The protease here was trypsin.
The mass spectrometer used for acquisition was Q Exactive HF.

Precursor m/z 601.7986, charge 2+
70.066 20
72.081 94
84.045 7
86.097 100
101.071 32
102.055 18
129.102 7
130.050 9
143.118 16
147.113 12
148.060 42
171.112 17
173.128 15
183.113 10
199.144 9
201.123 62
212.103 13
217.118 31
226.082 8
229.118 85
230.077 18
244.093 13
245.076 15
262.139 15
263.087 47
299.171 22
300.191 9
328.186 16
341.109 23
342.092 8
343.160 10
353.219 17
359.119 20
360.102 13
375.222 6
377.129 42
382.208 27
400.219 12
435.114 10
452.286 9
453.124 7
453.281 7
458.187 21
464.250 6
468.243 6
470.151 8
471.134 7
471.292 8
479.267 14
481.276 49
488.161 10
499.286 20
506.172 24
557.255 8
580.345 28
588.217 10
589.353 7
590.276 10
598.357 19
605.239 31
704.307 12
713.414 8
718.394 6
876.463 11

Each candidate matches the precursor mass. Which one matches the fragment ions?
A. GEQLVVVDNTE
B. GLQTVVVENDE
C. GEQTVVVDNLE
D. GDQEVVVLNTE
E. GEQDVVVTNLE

Choose B, GLQTVVVENDE.

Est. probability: 99%
Peak labels:
y1	148.060
y2	263.087
y3	377.129
y4	506.172
y5	605.239
y6	704.307
b2	171.112
b3	299.171
b4	400.219
b5	499.286
b6	598.357
y1-H2O	130.050
y2-H2O	245.076
y3-H2O	359.119
y3-NH3	360.102
y4-H2O	488.161
y5-NH3	588.217
b4-H2O	382.208
b5-H2O	481.276
b6-H2O	580.345
a2	143.118
a5	471.292
internal-TV-CO	173.128
internal-TV-H2O	183.113
internal-VV	199.144
internal-TV	201.123
internal-EN-H2O	226.082
internal-ND	230.077
internal-EN	244.093
internal-TVV	300.191
internal-VEN	343.160
internal-VEND	458.187
imm(V)	72.081
imm(E-H2O)	84.045
imm(L/I)	86.097
imm(Q)	101.071
imm(E)	102.055
Probable second peptide in the scan: LDVGTETIIDK, 2+, precursor 602.33. Ions: y1 147.113, b2 229.118, y2 262.139, b3 328.186, y3 375.222, y5 589.353, y6 718.394, y8 876.463